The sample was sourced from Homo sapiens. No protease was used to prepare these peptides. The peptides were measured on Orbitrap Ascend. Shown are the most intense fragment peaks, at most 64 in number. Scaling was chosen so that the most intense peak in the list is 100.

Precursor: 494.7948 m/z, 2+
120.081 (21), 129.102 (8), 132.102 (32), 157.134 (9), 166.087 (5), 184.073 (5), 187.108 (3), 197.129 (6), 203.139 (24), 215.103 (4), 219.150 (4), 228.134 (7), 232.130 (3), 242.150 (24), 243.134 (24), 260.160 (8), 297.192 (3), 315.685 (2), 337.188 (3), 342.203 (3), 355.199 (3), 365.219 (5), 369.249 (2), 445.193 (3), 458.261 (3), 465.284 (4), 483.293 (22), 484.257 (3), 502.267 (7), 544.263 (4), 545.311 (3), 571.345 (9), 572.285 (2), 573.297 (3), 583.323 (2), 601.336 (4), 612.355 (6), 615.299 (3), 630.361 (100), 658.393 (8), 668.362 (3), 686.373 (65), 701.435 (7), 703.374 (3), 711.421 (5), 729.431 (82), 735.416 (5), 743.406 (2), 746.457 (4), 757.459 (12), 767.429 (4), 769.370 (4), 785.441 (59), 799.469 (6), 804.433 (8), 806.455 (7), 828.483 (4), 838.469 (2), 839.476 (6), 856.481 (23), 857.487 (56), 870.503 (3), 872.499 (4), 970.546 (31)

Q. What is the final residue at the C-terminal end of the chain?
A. It is leucine or isoleucine (L/I).

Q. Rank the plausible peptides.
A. KPASVFVQL (99%)

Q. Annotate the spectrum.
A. F immonium 120.081, y1 132.102, int(SV) 187.108, int(VQ) 228.134, b5(2+) 242.150, y2-NH3 243.134, y2 260.160, b3 297.192, b6(2+) 315.685, y3-NH3 342.203, int(PASV) 355.199, b7(2+) 365.219, b5-H2O 465.284, b5 483.293, int(PASVF) 502.267, int(PASVFV) 601.336, b6-H2O 612.355, b6 630.361, a7 701.435, b7-H2O 711.421, b7 729.431, b8-H2O 839.476, b8 857.487

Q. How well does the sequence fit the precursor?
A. -0.3 ppm, based on a calculated m/z of 494.7949.

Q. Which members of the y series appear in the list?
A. y1 and y2.

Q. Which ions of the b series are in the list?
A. b3, b5, b6, b7 and b8.